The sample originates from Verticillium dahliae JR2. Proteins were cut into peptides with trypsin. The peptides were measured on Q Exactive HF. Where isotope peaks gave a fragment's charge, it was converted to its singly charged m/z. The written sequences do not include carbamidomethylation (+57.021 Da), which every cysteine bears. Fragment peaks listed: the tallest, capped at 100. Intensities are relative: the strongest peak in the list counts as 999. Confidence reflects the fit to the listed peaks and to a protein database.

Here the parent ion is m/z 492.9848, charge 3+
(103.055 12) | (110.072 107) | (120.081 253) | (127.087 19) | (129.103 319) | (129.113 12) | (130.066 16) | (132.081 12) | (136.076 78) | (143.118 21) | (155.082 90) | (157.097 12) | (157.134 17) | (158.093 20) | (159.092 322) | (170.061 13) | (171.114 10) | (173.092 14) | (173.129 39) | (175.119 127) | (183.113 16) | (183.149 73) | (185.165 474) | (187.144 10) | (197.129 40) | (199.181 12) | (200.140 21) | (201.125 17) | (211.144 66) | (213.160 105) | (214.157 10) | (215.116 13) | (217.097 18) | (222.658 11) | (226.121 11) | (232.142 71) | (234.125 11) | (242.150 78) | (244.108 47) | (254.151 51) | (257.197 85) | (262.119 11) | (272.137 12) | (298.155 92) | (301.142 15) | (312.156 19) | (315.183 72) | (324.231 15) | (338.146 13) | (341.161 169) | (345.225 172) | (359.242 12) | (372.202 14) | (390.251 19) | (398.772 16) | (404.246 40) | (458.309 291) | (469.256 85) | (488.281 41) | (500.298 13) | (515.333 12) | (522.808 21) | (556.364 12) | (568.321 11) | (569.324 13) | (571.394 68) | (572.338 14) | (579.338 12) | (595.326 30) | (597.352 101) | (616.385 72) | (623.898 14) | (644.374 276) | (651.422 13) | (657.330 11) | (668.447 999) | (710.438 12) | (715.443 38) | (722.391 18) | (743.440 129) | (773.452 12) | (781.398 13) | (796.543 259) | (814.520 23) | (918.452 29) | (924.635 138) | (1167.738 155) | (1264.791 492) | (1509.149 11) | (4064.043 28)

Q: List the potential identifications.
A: LVPGWKKPIIIGR
Estimated probability: 0.99

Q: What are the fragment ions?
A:
668.45	y6
1264.79	y11
185.17	a2
159.09	imm(W)
458.31	y4
796.54	y7
345.23	y3
341.16	PGW internal
1167.74	y10
924.64	y8
175.12	y1
213.16	b2
597.35	PGWKK internal
155.08	PG internal
469.26	PGWK internal
257.20	KK internal
183.15	PI-CO internal
315.18	WK internal
232.14	y2
571.39	y5
211.14	PI internal
254.15	VPG internal
244.11	GW internal
197.13	VP internal
143.12	IG-CO internal
158.09	y1-NH3
127.09	PG-CO internal
398.77	y7²⁺
324.23	PII internal
372.20	GWK internal
500.30	GWKK internal
651.42	y6-NH3
215.12	y2-NH3
129.11	imm(R)
171.11	IG internal

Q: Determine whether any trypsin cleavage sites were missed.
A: The chain stayed uncut after K6, which makes 1.

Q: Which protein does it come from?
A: Isocitrate dehydrogenase [NADP] (BJF96_g7104, A0A2J8E5U6), residues 178 to 190.

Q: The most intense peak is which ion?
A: Assignment for m/z 668.447: y6, i.e. the last 6 residues (PIIIGR), charge 1+.